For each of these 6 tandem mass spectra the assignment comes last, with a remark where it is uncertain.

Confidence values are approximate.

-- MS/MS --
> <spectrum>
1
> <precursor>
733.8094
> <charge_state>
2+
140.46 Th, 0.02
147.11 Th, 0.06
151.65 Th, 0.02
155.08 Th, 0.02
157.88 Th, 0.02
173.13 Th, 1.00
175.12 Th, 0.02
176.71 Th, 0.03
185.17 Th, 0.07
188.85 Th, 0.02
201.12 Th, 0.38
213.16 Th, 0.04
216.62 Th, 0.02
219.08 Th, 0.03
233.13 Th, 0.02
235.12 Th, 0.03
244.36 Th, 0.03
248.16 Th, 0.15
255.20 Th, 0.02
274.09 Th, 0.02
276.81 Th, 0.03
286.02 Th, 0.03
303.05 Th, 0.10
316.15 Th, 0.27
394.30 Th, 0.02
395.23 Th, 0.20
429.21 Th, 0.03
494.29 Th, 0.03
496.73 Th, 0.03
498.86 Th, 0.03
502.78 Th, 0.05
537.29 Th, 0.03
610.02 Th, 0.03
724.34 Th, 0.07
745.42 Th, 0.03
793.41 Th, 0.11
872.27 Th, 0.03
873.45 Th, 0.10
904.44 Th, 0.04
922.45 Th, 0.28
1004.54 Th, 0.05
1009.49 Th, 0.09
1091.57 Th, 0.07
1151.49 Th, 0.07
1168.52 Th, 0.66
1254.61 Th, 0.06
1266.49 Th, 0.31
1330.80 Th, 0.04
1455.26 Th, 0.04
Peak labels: -
Suggested sequence: not identified
Precursor neutral mass: 1465.604 Da

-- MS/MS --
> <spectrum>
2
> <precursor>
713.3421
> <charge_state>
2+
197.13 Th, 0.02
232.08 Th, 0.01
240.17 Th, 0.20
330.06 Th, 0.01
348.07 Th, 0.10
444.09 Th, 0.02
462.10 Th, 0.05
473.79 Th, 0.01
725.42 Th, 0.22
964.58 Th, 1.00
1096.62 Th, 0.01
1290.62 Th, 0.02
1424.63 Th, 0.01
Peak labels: -
Suggested sequence: not identified
Precursor neutral mass: 1424.670 Da

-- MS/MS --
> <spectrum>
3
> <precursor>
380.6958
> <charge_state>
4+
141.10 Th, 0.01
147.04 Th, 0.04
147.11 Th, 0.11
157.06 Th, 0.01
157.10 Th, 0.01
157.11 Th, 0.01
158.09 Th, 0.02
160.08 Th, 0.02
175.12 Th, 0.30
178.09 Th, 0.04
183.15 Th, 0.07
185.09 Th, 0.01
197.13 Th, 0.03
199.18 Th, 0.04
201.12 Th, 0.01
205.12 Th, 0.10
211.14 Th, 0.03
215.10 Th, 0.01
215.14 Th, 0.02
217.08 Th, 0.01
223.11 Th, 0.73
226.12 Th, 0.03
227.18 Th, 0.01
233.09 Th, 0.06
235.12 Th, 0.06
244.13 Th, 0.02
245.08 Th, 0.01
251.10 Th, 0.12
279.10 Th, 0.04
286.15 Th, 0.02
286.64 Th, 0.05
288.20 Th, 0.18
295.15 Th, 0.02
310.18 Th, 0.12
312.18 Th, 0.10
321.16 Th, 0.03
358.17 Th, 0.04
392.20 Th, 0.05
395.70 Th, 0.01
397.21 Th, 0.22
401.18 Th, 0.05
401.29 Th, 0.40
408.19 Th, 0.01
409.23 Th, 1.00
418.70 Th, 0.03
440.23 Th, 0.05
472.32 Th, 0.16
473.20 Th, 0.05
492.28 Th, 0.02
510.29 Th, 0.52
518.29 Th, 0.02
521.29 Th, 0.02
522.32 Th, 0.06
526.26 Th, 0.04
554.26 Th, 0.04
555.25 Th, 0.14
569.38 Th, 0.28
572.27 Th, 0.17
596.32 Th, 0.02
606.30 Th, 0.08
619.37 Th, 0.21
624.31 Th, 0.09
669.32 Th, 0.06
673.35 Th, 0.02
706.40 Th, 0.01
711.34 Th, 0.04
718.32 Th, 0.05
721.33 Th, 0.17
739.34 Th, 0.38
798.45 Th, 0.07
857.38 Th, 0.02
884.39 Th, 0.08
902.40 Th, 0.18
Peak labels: -
Suggested sequence: no peptide assigned
Precursor neutral mass: 1518.754 Da

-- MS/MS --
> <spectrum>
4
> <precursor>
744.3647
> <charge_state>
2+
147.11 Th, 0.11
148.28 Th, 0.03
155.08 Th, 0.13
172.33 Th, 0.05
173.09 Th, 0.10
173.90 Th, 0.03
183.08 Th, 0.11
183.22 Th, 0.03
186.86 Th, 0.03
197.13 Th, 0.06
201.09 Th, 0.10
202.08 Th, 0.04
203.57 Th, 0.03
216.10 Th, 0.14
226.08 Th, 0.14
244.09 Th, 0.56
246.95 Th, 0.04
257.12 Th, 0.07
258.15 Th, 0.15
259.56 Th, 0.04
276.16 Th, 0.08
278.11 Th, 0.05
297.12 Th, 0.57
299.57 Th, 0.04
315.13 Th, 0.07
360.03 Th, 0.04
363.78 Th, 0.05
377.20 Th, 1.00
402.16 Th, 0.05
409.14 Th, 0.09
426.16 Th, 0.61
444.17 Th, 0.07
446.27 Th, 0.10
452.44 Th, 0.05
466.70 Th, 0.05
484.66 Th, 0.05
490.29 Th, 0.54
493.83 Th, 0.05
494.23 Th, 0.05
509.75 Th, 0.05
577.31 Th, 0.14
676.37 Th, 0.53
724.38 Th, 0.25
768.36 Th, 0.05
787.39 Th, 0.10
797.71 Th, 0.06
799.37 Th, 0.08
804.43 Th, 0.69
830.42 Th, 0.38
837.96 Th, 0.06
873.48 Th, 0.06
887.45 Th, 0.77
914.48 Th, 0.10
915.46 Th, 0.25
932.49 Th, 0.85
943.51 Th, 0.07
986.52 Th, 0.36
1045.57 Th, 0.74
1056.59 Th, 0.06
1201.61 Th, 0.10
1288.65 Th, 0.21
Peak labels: -
Suggested sequence: unknown
Precursor neutral mass: 1486.715 Da

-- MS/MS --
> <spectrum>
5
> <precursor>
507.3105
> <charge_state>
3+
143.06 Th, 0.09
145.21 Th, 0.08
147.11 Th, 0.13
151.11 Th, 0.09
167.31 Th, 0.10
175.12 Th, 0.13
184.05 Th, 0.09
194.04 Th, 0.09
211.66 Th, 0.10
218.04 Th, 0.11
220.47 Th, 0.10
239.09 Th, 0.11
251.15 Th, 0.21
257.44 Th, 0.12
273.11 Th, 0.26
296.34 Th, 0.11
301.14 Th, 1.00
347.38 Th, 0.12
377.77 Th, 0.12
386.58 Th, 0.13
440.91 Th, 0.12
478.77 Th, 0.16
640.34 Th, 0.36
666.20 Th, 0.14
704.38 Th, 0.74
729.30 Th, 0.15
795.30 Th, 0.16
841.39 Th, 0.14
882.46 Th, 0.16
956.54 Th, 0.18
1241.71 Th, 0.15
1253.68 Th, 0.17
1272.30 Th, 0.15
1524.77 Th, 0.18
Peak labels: -
Suggested sequence: no confident match
Precursor neutral mass: 1518.910 Da

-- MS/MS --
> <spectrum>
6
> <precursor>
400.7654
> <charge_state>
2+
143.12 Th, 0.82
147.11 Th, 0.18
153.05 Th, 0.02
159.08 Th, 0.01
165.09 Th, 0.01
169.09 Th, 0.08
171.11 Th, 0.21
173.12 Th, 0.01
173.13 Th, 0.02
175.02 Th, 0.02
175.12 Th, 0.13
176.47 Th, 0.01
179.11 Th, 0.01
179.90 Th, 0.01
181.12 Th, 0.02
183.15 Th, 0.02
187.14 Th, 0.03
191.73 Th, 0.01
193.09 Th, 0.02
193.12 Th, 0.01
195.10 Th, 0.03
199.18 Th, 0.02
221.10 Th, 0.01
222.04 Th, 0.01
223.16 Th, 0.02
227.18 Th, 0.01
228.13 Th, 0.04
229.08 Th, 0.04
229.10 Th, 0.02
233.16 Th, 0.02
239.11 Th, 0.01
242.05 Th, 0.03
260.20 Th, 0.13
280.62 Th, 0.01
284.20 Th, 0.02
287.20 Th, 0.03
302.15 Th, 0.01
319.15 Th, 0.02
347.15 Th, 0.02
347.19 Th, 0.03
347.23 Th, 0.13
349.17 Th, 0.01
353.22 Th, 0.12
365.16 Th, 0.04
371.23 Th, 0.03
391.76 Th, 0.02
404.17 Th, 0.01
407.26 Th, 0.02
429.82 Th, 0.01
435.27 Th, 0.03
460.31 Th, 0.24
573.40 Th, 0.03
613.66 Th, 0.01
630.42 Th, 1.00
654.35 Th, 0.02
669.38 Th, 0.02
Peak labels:
| m/z | ion |
|---|---|
| 143.12 | a2 |
| 147.11 | y1 |
| 171.11 | b2 |
| 199.18 | internal IL-CO |
| 227.18 | internal IL |
| 228.13 | b3 |
| 260.20 | y2 |
| 284.20 | internal LGI |
| 287.20 | y5++ |
| 347.23 | y3 |
| 371.23 | internal GILS |
| 391.76 | p-H2O++ |
| 460.31 | y4 |
| 573.40 | y5 |
| 630.42 | y6 |
Suggested sequence: GLGILSLK
Assignment confidence: probable
PTMs: none
From protein: Stalled ribosome sensor GCN1 (Gcn1, E9PVA8)
Precursor neutral mass: 799.516 Da

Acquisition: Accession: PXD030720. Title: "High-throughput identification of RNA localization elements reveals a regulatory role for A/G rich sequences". Organism of origin: Mus musculus. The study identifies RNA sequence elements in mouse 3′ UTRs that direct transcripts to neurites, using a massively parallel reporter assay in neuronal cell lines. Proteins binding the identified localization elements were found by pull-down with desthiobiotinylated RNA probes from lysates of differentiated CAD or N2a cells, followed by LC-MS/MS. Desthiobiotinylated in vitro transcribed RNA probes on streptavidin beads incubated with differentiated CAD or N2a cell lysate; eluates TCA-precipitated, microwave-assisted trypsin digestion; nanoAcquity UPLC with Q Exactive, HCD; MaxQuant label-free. Peptides were produced with trypsin as the protease. Data acquired on Q Exactive HF. These are deconvoluted peaks, so an ion of higher charge, the precursor included, can appear at its 1+ m/z.